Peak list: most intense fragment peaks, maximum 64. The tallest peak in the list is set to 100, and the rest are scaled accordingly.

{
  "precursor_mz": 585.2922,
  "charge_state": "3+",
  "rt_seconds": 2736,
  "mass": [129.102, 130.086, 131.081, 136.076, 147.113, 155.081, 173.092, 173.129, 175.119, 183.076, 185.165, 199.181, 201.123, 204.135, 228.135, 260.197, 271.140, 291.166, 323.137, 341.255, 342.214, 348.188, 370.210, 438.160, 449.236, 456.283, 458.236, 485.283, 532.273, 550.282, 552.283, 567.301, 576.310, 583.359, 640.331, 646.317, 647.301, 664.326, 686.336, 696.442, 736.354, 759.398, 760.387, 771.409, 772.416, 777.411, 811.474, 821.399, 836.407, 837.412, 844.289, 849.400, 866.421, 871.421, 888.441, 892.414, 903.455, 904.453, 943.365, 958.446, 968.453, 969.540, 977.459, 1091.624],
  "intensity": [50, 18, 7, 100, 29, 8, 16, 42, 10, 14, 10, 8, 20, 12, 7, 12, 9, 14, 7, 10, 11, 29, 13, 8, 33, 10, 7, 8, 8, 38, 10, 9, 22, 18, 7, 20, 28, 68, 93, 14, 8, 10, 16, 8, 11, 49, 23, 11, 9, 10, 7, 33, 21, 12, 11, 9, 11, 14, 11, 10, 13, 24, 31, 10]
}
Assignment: KVIDS[Formyl]DYQLNTTGSGK (very likely, 85%); alternatively anything else (long shot, 15%)
Modified residues: formylation on S5
Elemental formula: C74H120N20O29
Monoisotopic mass: 1752.8530 Da
Precursor error: +1.0 ppm
Cleavages seen: 12 of 15
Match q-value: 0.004
Source protein: Outer membrane protein (PBR_0331, D8DXY2)
Position in protein: 248-263
Protein's organism: Segatella baroniae
Observed mass: 1752.855 Da
Fragment ions:
y1: 147.113
y2: 204.135
y3: 291.166
y4: 348.188
y5: 449.236
y6: 550.282
y7: 664.326
y8: 777.411
b3: 341.255
b4: 456.283
b6: 686.336
b7: 849.400
b8: 977.459
y1-18: 129.102
y1-17: 130.086
y6-18: 532.273
y7-18: 646.317
y7-17: 647.301
y8-18: 759.398
y8-17: 760.387
y9-17: 888.441
internal-LN: 228.135
imm Y: 136.076

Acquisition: The sample was prepared from Segatella baroniae B14. Conditions of this sample: strain: B14; material: cells; medium: M2-B. Protease: trypsin. Acquired on Q Exactive HF with HCD.